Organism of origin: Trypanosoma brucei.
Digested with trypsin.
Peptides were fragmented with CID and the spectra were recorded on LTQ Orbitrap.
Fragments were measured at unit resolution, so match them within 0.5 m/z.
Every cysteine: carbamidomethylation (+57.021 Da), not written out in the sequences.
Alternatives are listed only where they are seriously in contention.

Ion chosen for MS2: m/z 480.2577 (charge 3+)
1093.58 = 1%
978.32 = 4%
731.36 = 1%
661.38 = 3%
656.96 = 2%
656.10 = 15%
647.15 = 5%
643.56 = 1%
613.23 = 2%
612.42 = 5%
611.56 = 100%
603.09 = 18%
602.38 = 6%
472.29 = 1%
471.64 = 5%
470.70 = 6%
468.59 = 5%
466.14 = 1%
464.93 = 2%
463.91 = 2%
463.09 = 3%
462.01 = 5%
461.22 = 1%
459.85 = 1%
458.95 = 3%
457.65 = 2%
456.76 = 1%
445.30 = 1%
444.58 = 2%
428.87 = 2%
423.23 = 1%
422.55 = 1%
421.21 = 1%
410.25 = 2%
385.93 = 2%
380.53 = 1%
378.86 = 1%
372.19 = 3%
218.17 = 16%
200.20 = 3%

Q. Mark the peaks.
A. 218.17 = y(2) +AK, 661.38 = y(6), 410.25 = y(8)++ +SA, 656.10 = y(12)++, 978.32 = b(9), 611.56 = b(11)++ +KD, 200.20 = y(2)-H2O

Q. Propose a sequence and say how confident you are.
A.
  KSFQESASIKDAK 99%

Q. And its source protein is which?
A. 69 kDa paraflagellar rod protein (PFRA, P22225), residues 275 to 287 (not unique: other genes encoding it, 1).

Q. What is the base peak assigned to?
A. The signal at m/z 611.56 is annotated b(11)++: the first 11 residues (KSFQESASIKD), charge 2+.

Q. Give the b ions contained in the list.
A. b9 and b11.